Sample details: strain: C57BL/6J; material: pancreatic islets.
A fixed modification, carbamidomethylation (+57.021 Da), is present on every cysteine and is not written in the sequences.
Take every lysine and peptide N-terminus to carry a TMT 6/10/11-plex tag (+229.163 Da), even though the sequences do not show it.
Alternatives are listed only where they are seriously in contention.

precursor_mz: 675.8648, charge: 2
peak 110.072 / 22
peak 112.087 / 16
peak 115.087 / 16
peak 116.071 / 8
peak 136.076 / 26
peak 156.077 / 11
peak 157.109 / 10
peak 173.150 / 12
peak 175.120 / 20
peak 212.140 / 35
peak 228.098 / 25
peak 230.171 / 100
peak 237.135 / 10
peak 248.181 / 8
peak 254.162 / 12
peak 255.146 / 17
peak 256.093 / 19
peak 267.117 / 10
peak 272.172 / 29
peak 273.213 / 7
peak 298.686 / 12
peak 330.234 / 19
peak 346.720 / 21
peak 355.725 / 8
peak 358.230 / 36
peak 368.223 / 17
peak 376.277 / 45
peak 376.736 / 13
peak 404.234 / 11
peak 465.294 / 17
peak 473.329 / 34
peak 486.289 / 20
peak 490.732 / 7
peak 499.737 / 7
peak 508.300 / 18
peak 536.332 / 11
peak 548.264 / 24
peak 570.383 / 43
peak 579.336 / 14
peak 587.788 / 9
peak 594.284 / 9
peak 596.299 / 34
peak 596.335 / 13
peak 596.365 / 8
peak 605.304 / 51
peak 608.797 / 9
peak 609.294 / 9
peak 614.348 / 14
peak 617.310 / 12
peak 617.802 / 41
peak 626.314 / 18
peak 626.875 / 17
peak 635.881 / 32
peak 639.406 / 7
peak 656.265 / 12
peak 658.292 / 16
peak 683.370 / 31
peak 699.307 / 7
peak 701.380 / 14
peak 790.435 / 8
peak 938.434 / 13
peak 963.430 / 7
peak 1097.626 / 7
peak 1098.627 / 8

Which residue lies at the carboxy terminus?
It is lysine (K).

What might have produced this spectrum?
* QQQS[Phospho]PPK (99%)

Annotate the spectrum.
intact tag: 230.17
a1+: 330.23
b1+: 358.23
y1+: 376.28
y2+: 473.33
b2+: 486.29
y3+: 570.38
b3-H2O+: 596.34
b3+: 614.35
parent-H3PO4++: 626.88
y4-H3PO4+: 639.41
b4-H3PO4+: 683.37

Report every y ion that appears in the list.
y1, y2 and y3.

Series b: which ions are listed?
b1, b2 and b3.

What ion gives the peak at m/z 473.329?
m/z: 473.329 | Ion: y2+ | Description: the last 2 residues (PK), charge 1+